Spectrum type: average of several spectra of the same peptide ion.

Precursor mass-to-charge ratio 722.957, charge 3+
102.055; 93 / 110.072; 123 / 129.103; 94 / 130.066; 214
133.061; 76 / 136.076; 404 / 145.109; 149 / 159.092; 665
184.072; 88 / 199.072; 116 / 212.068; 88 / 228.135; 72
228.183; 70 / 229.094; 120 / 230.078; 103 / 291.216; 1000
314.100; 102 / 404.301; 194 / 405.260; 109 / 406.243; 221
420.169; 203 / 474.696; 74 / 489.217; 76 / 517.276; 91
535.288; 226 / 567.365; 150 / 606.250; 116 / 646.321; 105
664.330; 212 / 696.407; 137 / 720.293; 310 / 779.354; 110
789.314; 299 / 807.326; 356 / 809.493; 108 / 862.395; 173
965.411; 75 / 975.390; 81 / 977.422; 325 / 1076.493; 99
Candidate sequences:
  (itraq4)-C(cam)DWNSWVDT(ph)DEEDK(itraq4), probability 0.99
Mods: an iTRAQ 4-plex tag on the N-terminus, carbamidomethylation on C1, phosphorylation on T9 and an iTRAQ 4-plex tag on K14 | Calculated mass: 2165.8493 Da | Explained intensity: 66%
Identified fragments: 102.055 imm. E; 145.109 whole tag; 159.092 imm. W; 291.216 y1; 406.243 y2; 420.169 b2; 489.217 y7-H3PO4²⁺; 517.276 y3-H2O; 535.288 y3; 606.250 b3; 646.321 y4-H2O; 664.330 y4; 720.293 b4; 779.354 y5; 789.314 b5-H2O; 807.326 b5; 862.395 y6-H3PO4; 975.390 b6-H2O; 977.422 y7-H3PO4; 1076.493 y8-H3PO4

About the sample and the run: The sample derives from Plasmodium falciparum. The method of fragmentation was HCD.